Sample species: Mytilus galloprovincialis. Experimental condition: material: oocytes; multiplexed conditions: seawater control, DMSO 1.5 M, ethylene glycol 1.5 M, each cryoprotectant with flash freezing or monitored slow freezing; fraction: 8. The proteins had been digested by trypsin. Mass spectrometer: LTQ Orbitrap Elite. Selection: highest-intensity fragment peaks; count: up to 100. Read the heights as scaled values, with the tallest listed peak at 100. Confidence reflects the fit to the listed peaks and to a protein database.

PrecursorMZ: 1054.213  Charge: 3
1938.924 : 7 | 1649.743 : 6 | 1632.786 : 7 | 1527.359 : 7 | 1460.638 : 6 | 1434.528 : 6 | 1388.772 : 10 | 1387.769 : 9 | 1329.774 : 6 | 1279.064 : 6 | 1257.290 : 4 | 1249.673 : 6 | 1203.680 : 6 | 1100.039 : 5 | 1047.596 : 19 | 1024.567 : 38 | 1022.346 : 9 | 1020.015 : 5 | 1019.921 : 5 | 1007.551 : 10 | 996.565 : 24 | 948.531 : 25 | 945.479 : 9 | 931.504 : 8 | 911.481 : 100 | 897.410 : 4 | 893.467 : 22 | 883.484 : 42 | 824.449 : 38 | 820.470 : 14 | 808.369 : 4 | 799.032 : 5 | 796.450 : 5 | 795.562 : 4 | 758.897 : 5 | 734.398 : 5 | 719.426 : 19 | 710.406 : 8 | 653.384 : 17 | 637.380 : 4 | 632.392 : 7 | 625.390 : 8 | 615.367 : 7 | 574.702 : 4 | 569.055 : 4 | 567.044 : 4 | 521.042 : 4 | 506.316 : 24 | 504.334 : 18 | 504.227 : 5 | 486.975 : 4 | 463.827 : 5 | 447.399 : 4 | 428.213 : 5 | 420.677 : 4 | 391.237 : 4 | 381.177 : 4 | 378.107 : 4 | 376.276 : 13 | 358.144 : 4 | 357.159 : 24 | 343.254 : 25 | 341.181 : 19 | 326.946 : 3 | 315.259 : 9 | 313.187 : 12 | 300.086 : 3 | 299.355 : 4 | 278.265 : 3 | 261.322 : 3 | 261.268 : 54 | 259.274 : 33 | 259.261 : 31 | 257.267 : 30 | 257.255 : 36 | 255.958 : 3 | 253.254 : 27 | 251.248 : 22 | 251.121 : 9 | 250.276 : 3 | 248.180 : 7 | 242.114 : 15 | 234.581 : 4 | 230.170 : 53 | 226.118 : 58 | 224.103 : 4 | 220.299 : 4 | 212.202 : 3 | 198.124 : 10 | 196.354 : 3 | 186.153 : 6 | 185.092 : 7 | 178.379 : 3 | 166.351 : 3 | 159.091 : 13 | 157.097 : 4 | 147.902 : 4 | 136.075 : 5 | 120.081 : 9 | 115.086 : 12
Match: (+229.16)-IYFGNSIPQMFMDPSGVVQTSQQK(+229.16)
Est. probability: 99%
Other candidates: none
Modifications: a TMT 6/10/11-plex tag on the N-terminus and a TMT 6/10/11-plex tag on K24
Molecular formula: C136[13C]8H224N32[15N]2O41S2
Monoisotopic mass: 3159.6139 Da
Intensity explained: 52%
Cleavages seen: 17 of 23
Taxon: Mytilus galloprovincialis
Peak identities: 911.48 (b6) | 230.17 (whole tag) | 883.48 (a6) | 1024.57 (b7) | 824.45 (b5) | 343.25 (b1) | 948.53 (y6) | 996.57 (a7) | 506.32 (b2) | 357.16 (internal PQM) | 893.47 (b6-H2O) | 719.43 (y4) | 341.18 (internal PSGV) | 1047.60 (y7) | 504.33 (y2) | 653.38 (b3) | 242.11 (internal PSG) | 820.47 (y5) | 376.28 (y1) | 1388.77 (y11 isotope) | 315.26 (a1) | 1387.77 (y11) | 120.08 (imm. F) | 625.39 (a3) | 710.41 (b4) | 931.50 (y6-NH3) | 615.37 (y3-NH3) | 632.39 (y3) | 1249.67 (b9) | 1203.68 (y9) | 136.08 (imm. Y) | 504.23 (internal PQMF) | 796.45 (a5) | 224.10 (internal PSG-H2O)